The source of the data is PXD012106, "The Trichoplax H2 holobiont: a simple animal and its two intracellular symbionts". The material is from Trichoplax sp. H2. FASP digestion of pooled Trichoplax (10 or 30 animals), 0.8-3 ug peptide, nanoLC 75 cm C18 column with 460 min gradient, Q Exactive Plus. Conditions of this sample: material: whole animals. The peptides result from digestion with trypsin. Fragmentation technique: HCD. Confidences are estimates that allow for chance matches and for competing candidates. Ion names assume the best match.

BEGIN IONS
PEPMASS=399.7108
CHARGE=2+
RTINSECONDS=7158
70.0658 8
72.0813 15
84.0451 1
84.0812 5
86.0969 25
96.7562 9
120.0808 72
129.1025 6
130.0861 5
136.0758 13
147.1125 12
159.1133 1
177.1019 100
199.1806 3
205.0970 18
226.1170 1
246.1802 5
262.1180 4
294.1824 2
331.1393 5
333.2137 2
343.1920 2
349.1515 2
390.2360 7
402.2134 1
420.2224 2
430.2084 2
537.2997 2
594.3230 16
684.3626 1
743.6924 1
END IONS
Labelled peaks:
y1 +K 147.1125
y2 +V 246.1802
y3 +S 333.2137
y4 +G 390.2360
y5 +F 537.2997
y6 +G 594.3230
b2 +GF 205.0970
b3 +G 262.1180
y1-H2O 129.1025
y1-NH3 130.0861
a2 177.1019
internal GFGS 349.1515
imm. V 72.0813
imm. K-NH3 84.0812
imm. F 120.0808
Possible sequences:
#1 GFGFGSVK | very high
Calculated monoisotopic mass: 797.4072 Da
Share of listed intensity explained: 78%
Backbone bonds with an ion: 6 of 7
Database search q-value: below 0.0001
Protein: Voltage-dependent anion-selective channel protein 2 (TRIADDRAFT_38158, B3S657)
Location: 20-27
Order taken from the database: G1-F2